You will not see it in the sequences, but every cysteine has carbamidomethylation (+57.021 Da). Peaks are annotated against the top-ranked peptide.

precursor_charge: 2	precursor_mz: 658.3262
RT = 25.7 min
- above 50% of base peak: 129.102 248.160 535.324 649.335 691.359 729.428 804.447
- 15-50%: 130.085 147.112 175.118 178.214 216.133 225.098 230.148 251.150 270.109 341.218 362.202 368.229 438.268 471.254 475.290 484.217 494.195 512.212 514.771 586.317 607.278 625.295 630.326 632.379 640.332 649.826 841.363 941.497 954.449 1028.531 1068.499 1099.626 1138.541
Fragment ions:
y1-H2O: 129.102
y1-NH3: 130.085
y1: 147.112
int(SH): 225.098
y2-H2O: 230.148
y2: 248.160
int(HL): 251.150
b3-H2O: 270.109
y3: 362.202
y8++: 471.254
y4: 475.290
a5: 484.217
b5-H2O: 494.195
b5: 512.212
y9++: 514.771
y5-H2O: 586.317
b6-H2O: 607.278
b6: 625.295
precursor-NH3++: 649.826
y6: 691.359
y7: 804.447
b8: 841.363
y8: 941.497
b9: 954.449
y9: 1028.531
b10: 1068.499
Assignment: GTESHLSELNTK
How sure: 99%
Alternatives: none
PTMs: none; Elemental formula: C54H90N16O22; Matched intensity: 66%; Bonds covered: 8 of 11; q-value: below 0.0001; From protein: Golgin subfamily A member 4 (GOLGA4, Q13439); Location: 1669-1680; Measured neutral mass: 1314.638 Da; Residues the ladder does not order: G1-E3, S7-E8

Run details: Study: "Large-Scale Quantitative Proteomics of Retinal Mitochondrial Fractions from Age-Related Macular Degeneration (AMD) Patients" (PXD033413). The material is from Homo sapiens. Sample conditions: material: retinal pigment epithelium, organelle-enriched fraction; clinical group: early AMD (Minnesota Grading System stage 2). The digestion used trypsin. Instrument | Orbitrap Fusion Lumos.